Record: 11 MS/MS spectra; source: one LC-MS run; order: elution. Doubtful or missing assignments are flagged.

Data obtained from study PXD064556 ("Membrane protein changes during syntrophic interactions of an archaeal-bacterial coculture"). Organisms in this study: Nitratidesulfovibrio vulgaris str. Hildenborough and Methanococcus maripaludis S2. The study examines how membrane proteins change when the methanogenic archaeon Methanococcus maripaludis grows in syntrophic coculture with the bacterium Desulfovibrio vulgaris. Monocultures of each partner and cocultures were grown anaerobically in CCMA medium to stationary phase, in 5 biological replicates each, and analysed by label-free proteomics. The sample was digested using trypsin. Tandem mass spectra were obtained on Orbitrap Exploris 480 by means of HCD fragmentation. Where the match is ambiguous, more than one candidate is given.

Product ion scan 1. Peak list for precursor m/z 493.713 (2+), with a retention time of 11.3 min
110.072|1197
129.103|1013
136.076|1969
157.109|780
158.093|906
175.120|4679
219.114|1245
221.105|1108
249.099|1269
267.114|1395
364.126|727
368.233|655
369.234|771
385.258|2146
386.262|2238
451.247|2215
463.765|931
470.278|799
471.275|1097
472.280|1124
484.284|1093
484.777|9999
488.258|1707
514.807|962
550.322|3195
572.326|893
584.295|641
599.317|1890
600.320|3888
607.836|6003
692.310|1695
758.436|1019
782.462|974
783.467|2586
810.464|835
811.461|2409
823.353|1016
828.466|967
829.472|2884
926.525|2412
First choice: YMDEDVSK [90%]
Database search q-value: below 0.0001; From protein: Preprotein translocase subunit SecG (MMP1428, Q6LXC4)
Peaks accounted for: 129.103: y1-H2O, 136.076: imm Y, 267.114: a2, 692.310: y6, 823.353: y7

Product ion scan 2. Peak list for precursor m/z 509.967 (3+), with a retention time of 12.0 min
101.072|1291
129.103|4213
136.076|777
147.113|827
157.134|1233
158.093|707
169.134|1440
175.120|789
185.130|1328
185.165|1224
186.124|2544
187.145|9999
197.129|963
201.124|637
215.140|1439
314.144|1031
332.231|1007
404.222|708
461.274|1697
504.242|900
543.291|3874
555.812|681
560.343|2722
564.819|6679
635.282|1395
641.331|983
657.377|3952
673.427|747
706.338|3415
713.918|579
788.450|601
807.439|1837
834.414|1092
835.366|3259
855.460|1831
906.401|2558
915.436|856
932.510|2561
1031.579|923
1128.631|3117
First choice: TIGKPVGSDIVEGKK [99%]
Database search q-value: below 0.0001; From protein: Bifunctional short chain isoprenyl diphosphate synthase (idsA, Q6M172)
Peaks accounted for: 129.103: y1-H2O, 147.113: y1, 186.124: int(GK), 187.145: a2, 197.129: b2-H2O, 215.140: b2, 332.231: y3, 461.274: y4, 555.812: y11-H2O(2+), 560.343: y5, 564.819: y11(2+), 657.377: y13(2+), 673.427: y6, 713.918: y14(2+), 788.450: y7, 855.460: b9, 932.510: y9, 1031.579: y10, 1128.631: y11

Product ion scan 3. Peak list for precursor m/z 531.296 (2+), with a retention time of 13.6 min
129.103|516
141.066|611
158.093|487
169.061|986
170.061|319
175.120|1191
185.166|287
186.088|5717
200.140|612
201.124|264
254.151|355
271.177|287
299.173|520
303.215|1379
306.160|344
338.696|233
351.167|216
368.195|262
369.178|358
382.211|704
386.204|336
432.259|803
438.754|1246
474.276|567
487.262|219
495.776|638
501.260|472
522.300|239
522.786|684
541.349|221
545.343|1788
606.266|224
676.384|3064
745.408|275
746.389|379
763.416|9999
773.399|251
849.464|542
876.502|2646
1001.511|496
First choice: ANISMIEKR [99%]
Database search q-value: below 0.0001; From protein: Putative transcriptional regulatory protein MMP0086 (MMP0086, Q6M132)
Peaks accounted for: 158.093: a2, 169.061: b2-NH3, 175.120: y1, 186.088: b2, 201.124: int(IS), 271.177: a3, 299.173: b3, 303.215: y2, 338.696: y5(2+), 368.195: b4-H2O, 369.178: b4-NH3, 382.211: y6(2+), 386.204: b4, 432.259: y3, 438.754: y7(2+), 487.262: y8-NH3(2+), 495.776: y8(2+), 522.786: precursor-NH3(2+), 545.343: y4, 676.384: y5, 745.408: y6-H2O, 746.389: y6-NH3, 763.416: y6, 876.502: y7

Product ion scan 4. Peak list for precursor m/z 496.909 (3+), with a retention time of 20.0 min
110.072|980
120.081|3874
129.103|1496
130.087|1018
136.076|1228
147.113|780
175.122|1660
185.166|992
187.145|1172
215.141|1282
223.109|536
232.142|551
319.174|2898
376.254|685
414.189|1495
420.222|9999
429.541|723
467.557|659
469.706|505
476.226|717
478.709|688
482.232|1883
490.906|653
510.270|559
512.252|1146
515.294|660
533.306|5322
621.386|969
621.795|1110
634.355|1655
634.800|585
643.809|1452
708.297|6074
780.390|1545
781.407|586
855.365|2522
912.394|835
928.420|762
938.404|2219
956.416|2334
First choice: SYREGDFTLTSGR [99%]
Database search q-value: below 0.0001; From protein: Orotate phosphoribosyltransferase (pyrE, Q727B2)
Peaks accounted for: 120.081: imm F, 136.076: imm Y, 175.122: y1, 187.145: int(TL-CO), 215.141: int(TL), 223.109: a2, 232.142: y2, 319.174: y3, 420.222: y4, 469.706: b8-H2O(2+), 478.709: b8(2+), 490.906: precursor-H2O(3+), 515.294: y5-H2O, 533.306: y5, 634.355: y6, 708.297: b6, 855.365: b7, 928.420: a8, 938.404: b8-H2O, 956.416: b8

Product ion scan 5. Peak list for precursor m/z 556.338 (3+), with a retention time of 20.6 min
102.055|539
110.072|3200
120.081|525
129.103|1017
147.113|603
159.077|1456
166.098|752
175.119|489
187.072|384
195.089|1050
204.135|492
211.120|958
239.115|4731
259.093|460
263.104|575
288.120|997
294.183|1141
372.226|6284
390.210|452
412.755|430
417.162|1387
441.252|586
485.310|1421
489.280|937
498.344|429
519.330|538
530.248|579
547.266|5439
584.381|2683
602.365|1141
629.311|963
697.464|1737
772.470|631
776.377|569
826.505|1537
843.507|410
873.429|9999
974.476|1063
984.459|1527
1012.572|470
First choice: LSRPLKEAGLLVSQR [90%]
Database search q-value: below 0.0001; From protein: Transcriptional regulator, rrf2 protein, putative (DVU_0269, Q72FE5)
Peaks accounted for: 102.055: imm E, 175.119: y1, 390.210: y3, 412.755: b7(2+), 489.280: y4, 602.365: y5, 772.470: y7, 843.507: y8
Likely interfering peptide: TGEEIVIPAGK [z=2] - 147.113: y1, 159.077: b2, 204.135: y2, 288.120: b3, 372.226: y4, 417.162: b4, 485.310: y5, 530.248: b5, 584.381: y6, 697.464: y7, 826.505: y8, 1012.572: y10

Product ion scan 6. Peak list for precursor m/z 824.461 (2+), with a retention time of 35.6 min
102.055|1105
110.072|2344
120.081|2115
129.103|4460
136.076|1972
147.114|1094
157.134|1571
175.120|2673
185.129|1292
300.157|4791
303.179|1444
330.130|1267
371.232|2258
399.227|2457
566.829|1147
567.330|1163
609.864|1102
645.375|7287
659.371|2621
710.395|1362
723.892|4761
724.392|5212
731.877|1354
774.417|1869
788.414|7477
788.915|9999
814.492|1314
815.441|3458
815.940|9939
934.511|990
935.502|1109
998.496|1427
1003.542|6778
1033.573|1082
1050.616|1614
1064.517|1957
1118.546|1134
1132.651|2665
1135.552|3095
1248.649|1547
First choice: RLLFDGGLGTMLQAR [60%]
Peaks accounted for: 120.081: imm F, 175.120: y1, 645.375: b5, 815.441: precursor-H2O(2+), 815.940: precursor-NH3(2+), 1003.542: y10, 1118.546: y11

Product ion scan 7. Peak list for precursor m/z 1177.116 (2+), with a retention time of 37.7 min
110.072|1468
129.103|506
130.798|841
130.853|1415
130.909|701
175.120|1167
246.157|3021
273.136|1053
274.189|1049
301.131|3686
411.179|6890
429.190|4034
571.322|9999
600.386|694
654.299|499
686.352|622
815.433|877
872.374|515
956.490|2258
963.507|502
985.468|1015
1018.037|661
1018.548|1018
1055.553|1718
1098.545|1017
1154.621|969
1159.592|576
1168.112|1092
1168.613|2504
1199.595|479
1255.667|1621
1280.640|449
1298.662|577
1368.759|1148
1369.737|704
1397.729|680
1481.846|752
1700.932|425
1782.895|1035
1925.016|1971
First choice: HYQPQSMLLTVVGNVDPAEVR [99%]
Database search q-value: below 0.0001; From protein: Peptidase, M16 family (DVU_1430, Q72C54)
Peaks accounted for: 110.072: imm H, 175.120: y1, 273.136: a2, 274.189: y2, 301.131: b2, 411.179: b3-H2O, 429.190: b3, 571.322: y5, 654.299: b5, 686.352: y6, 872.374: b7, 956.490: y9, 985.468: b8, 1018.037: y19-H2O(2+), 1018.548: y19-H2O(2+) M+1, 1055.553: y10, 1098.545: b9, 1154.621: y11, 1168.112: precursor-H2O(2+), 1168.613: precursor-H2O(2+) M+1, 1199.595: b10, 1255.667: y12, 1280.640: b11-H2O, 1298.662: b11, 1368.759: y13, 1369.737: a12, 1397.729: b12, 1481.846: y14, 1782.895: b16, 1925.016: y18

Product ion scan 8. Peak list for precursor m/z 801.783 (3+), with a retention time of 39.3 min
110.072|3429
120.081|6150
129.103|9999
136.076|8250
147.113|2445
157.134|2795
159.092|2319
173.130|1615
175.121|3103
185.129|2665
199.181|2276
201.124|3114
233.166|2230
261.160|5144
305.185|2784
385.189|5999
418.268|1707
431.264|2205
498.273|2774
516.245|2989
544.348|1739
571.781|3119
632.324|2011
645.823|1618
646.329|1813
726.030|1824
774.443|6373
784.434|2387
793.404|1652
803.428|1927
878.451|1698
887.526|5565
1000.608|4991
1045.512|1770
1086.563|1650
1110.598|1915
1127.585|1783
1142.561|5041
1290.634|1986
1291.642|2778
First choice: IADNSGVKVDQYIIITELGINK [90%]
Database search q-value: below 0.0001; From protein: Uncharacterized protein (MMP0489, Q6LZY4)
Peaks accounted for: 129.103: y1-H2O, 136.076: imm Y, 147.113: y1, 157.134: a2, 185.129: b2, 261.160: y2, 431.264: y4, 544.348: y5, 645.823: b12(2+), 646.329: b12(2+) M+1, 774.443: y7, 887.526: y8, 1000.608: y9, 1127.585: b11, 1290.634: b12, 1291.642: b12 M+1

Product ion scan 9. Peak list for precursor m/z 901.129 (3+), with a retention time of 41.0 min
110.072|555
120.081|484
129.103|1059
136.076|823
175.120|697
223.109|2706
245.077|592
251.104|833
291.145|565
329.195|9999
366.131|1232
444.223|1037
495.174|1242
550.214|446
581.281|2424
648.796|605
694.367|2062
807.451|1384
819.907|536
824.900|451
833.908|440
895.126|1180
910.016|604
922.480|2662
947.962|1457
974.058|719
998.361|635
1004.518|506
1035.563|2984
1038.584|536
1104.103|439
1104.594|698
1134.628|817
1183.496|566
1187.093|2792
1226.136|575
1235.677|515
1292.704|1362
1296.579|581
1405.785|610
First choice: SYDEMEKDGKILGTVIDILHDPGR [99%]
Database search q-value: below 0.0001; From protein: Large ribosomal subunit protein uL2 (rpl2, Q6LX08)
Peaks accounted for: 110.072: imm H, 136.076: imm Y, 175.120: y1, 223.109: a2, 245.077: int(DE), 251.104: b2, 291.145: y5(2+), 329.195: y3, 366.131: b3, 444.223: y4, 495.174: b4, 581.281: y5, 648.796: b11(2+), 694.367: y6, 807.451: y7, 824.900: b15-H2O(2+), 833.908: b15(2+), 895.126: precursor-H2O(3+), 910.016: y17(2+), 922.480: y8, 947.962: b17(2+), 974.058: y18(2+), 1035.563: y9, 1038.584: y19(2+), 1104.103: y20(2+), 1134.628: y10, 1183.496: b10, 1187.093: b21(2+), 1226.136: y22(2+), 1235.677: y11, 1292.704: y12, 1296.579: b11, 1405.785: y13

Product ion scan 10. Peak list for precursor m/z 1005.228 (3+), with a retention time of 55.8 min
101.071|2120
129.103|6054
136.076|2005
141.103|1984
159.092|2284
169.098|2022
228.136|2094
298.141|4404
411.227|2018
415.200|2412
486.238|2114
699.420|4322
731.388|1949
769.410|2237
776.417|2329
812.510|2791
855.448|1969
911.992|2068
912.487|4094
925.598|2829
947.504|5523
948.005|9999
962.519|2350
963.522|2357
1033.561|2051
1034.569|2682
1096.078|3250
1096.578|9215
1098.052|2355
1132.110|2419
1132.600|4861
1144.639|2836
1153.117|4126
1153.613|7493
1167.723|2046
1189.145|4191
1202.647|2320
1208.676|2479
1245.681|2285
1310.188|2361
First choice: LWDALQAEGMKLDYVIEILLPREVAK [60%]
Peaks accounted for: 101.071: imm Q, 129.103: y1-H2O, 136.076: imm Y, 159.092: imm W, 415.200: b3, 486.238: b4, 699.420: y6, 812.510: y7, 925.598: y8, 1167.723: y10

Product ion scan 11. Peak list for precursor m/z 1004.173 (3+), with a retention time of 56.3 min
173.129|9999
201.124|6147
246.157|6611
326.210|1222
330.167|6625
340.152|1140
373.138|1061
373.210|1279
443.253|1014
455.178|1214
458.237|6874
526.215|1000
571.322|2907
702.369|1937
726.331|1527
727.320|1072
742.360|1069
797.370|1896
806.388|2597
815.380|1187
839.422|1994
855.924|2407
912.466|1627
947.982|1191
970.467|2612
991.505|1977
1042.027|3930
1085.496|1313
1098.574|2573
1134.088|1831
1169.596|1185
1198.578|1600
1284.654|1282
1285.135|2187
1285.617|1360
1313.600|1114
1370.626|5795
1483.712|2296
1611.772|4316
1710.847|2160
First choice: TVELDDAALTSAIVGAIGDLDMHMLPDAR [99%]
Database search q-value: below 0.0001; From protein: Peptidase, M16 family (DVU_0941, Q72DI8)
Peaks accounted for: 173.129: a2, 201.124: b2, 246.157: y2, 330.167: b3, 373.138: int(DDAA), 373.210: int(ALTS), 443.253: b4, 458.237: y4, 571.322: y5, 702.369: y6, 726.331: b7-H2O, 742.360: y13(2+), 797.370: b8-H2O, 806.388: y15(2+), 815.380: b8, 839.422: y7, 855.924: y16(2+), 912.466: y17(2+), 947.982: y18(2+), 970.467: y8, 991.505: y19(2+), 1042.027: y20(2+), 1085.496: y9, 1098.574: y21(2+), 1134.088: y22(2+), 1169.596: y23(2+), 1198.578: y10, 1313.600: y11, 1370.626: y12, 1483.712: y13, 1611.772: y15, 1710.847: y16